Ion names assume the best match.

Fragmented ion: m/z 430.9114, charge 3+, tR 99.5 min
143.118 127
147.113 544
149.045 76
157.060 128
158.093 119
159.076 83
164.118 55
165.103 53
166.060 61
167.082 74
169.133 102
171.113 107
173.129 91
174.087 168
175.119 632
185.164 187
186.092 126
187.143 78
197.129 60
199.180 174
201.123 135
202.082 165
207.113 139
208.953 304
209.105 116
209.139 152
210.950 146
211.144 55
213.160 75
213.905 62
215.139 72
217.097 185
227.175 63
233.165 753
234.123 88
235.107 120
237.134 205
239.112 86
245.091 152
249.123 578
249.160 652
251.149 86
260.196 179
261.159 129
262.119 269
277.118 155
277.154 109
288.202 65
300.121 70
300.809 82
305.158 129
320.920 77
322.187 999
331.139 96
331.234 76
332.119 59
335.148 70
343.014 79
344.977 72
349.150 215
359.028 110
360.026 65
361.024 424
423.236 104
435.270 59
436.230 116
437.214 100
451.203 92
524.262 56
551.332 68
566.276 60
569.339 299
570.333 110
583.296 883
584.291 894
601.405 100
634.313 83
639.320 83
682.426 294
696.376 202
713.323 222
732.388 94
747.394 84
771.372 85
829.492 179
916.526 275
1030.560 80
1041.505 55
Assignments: 147.113 [y(1) +K] | 260.196 [y(2) +L] | 331.234 [y(3) +A] | 569.339 [y(5) +HT] | 682.426 [y(6) +L] | 829.492 [y(7) +F] | 916.526 [y(8) +S] | 1030.560 [y(9) +N] | 261.159 [b(2) +IF] | 551.332 [y(5)-18] | 233.165 [a(2)]
Proposed peptide: IFNSFLHTALK
Estimated confidence: 99%
Calculated mass: 1289.7132 Da; Explained intensity: 18%; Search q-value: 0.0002; Source protein: Probable E3 ubiquitin-protein ligase HERC4 (Herc4, Q5PQN1); Residues: 585-595; Precursor neutral mass: 1289.712 Da

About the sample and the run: Sample organism: Rattus norvegicus. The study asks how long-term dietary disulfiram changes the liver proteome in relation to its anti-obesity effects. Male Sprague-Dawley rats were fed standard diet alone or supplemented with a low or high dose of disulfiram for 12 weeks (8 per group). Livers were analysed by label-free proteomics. Recorded for this sample: strain: Sprague-Dawley; material: liver; treatment: disulfiram; dose: 100 mg/kg body weight; medium: standard diet; time: 12 weeks. The protease used was trypsin. Fragment spectra were generated by HCD and measured on Q Exactive.